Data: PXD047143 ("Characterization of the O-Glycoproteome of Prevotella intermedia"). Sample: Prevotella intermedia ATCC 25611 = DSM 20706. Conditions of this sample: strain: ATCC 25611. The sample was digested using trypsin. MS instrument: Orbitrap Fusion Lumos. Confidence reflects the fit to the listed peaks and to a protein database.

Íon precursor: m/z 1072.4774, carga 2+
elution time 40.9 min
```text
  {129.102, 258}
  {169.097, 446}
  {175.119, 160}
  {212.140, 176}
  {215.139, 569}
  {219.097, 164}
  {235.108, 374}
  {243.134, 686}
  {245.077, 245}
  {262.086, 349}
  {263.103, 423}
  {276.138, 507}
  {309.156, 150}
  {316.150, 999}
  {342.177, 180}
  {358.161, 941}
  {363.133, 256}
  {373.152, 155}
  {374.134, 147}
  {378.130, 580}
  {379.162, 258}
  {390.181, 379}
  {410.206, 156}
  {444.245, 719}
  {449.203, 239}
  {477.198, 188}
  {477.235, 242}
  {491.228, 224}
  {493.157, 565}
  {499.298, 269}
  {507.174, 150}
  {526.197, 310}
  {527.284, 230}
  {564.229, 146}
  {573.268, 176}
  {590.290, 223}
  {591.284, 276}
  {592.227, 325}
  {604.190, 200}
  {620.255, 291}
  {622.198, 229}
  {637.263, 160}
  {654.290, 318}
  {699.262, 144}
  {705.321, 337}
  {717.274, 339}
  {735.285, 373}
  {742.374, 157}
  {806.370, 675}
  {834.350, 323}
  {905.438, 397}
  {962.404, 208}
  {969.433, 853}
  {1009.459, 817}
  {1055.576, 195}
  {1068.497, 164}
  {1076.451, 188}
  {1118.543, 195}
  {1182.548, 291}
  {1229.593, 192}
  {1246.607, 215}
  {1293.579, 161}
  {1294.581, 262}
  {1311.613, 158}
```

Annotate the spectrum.
PA internal	169.097
a2	215.139
y2	219.097
DF-CO internal	235.108
b2	243.134
ED internal	245.077
NM[Oxidation] internal	262.086
DF internal	263.103
M[Oxidation]K internal	276.138
y3	316.150
VQN internal	342.177
b3	358.161
TNM[Oxidation] internal	363.133
DFD internal	378.130
YTN internal	379.162
NM[Oxidation]K internal	390.181
y4	444.245
FDDV internal	477.198
TNM[Oxidation]K internal	491.228
DFDD internal	493.157
EDFD internal	507.174
YTNM[Oxidation] internal	526.197
y5-CH4SO	527.284
y5-H2O	573.268
y5	591.284
b5	620.255
y6	705.321
b6-H2O	717.274
b6	735.285
y7-CH4SO	742.374
y7	806.370
b7	834.350
y8-CH4SO	905.438
b8	962.404
y8	969.433
y9	1068.497
b9	1076.451
y10-CH4SO	1118.543
y10	1182.548
y11-CH4SO	1246.607
y11-NH3	1293.579

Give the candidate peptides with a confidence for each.
LEDFDDVQNVYTNM[Oxidation]KPAE
Probability correct: 99%

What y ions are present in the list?
y2, y3, y4, y5, y6, y7, y8, y9 and y10.

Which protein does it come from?
Probable transcriptional regulatory protein CLI71_02675 (CLI71_02675, A0A0H5B4E8), residues 225 to 242.

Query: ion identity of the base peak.
The signal at m/z 316.150 is annotated y3: the last 3 residues (PAE), charge 1+.

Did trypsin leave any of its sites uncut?
It has none.